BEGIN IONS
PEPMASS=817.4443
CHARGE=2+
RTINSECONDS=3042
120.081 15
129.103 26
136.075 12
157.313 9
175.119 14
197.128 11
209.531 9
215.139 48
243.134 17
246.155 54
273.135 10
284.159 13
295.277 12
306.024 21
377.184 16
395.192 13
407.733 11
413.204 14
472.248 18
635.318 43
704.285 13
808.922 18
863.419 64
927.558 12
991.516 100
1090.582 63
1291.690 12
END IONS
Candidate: ELTSLVKEVYPEAR
Certainty: very high
Other contenders: none
Chemical formula: C73H120N18O24
Theoretical neutral mass: 1632.8723 Da
Explained intensity: 70%
Backbone bonds with an ion: 8 of 13
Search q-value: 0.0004
Measured neutral mass: 1632.874 Da
Order not fixed by the main ion series: E1-L2, T3-L5, E8-V9, P11-E12
Ions assigned: 136.08 = imm Y, 175.12 = y1, 215.14 = a2, 243.13 = b2, 246.16 = y2, 413.20 = b4-H2O, 472.25 = y4, 635.32 = y5, 808.92 = precursor-NH3 2+, 863.42 = y7, 991.52 = y8, 1090.58 = y9

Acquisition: Sample from Homo sapiens. The sample: run type: fraction series; material: kidney cortex biopsy, pooled; fraction: gel slice 21. Cleavage enzyme: trypsin. Note that the instrument was Q Exactive HF.